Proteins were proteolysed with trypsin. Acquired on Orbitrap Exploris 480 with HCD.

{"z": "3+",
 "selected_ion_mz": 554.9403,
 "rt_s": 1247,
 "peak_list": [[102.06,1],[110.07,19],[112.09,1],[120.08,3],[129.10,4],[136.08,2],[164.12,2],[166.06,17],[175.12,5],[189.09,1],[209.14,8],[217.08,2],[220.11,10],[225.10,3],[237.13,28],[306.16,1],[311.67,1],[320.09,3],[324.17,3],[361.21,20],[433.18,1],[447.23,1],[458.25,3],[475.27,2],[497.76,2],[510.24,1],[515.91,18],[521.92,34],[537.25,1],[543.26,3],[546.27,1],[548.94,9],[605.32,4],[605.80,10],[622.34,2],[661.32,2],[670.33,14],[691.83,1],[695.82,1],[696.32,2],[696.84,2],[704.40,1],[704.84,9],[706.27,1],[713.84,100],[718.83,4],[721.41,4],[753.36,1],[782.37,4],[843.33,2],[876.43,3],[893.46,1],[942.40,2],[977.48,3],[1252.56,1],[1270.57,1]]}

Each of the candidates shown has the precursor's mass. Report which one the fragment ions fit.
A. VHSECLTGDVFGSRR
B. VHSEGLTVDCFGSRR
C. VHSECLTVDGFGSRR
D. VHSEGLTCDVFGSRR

The answer is VHSECLTGDVFGSRR, option A. Looking at matched b and y ions, we get 16 for A, 11 for B, 13 for C and 14 for D.

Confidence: confident, 99%
Assigned peaks: 175.12 y1; 475.27 y4; 622.34 y5; 311.67 y5^2+; 721.41 y6; 361.21 y6^2+; 893.46 y8; 447.23 y8^2+; 497.76 y9^2+; 605.80 y11^2+; 670.33 y12^2+; 713.84 y13^2+; 782.37 y14^2+; 521.92 y14^3+; 237.13 b2; 324.17 b3; 942.40 b9; 458.25 y4-NH3; 605.32 y5-NH3; 876.43 y8-NH3; 977.48 y9-NH3; 661.32 y12-H2O^2+; 704.84 y13-H2O^2+; 306.16 b3-H2O; 209.14 a2; 548.94 precursor-H2O^3+; 189.09 internal-SE-CO; 217.08 internal-SE; 225.10 internal-HS; 320.09 internal-SEC; 433.18 internal-SECL; 102.06 Imm-E; 110.07 Imm-H; 112.09 Imm-R-NH3; 120.08 Imm-F